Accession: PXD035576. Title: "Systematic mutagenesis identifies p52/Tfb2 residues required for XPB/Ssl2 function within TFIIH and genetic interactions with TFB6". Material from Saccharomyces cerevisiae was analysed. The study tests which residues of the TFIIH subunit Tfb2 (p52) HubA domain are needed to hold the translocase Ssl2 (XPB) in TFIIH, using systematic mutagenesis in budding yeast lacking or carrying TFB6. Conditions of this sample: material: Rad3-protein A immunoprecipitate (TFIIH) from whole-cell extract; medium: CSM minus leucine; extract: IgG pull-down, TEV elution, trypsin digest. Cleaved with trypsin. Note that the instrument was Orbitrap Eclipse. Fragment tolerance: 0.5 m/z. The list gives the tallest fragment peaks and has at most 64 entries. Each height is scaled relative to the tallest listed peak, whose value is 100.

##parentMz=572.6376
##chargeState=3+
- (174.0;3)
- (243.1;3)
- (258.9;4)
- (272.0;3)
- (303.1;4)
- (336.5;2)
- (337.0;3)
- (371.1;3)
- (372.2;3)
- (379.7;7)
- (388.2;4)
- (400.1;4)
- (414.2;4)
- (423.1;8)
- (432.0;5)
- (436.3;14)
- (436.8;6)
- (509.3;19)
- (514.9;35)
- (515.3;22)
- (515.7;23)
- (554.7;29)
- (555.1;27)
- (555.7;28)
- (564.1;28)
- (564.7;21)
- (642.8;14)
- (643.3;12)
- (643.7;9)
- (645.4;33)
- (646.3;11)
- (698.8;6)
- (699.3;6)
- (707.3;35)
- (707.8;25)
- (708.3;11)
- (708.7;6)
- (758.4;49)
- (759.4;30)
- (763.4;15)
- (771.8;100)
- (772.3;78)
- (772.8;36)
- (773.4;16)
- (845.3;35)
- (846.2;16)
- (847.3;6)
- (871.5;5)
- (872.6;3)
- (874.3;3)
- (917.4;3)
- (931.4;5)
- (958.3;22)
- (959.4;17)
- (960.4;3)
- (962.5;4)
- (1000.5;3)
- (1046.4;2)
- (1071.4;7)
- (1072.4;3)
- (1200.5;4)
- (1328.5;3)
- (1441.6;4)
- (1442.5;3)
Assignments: [(388.2, "y3+"), (258.9, "y4++"), (645.4, "y5+"), (758.4, "y6+"), (379.7, "y6++"), (871.5, "y7+"), (436.3, "y7++"), (1000.5, "y8+"), (642.8, "y10++"), (707.3, "y11++"), (771.8, "y12++"), (514.9, "y12+++"), (174.0, "b1+"), (303.1, "b2+"), (432.0, "b3+"), (845.3, "b6+"), (958.3, "b7+"), (1071.4, "b8+"), (1200.5, "b9+"), (1328.5, "b10+"), (1441.6, "b11+"), (699.3, "b5-NH3+"), (763.4, "y12-NH3++ or y12-H2O++"), (646.3, "y5+ iso1"), (759.4, "y6+ iso1"), (846.2, "b6+ iso1"), (872.6, "y7+ iso1"), (959.4, "b7+ iso1"), (1072.4, "b8+ iso1"), (1442.5, "b11+ iso1")]
Ranking:
1) [+42.0106]-MEEQREILEQLKK 99%
Elemental formula: C73H126N20O25S
Theoretical neutral mass: 1714.8924 Da
Backbone bonds with an ion: 10 of 12
Source protein: Vacuolar aminopeptidase 1 (APE1, P14904)
Residues: 1-13
Protein's organism: Saccharomyces cerevisiae
Measured neutral mass: 1714.891 Da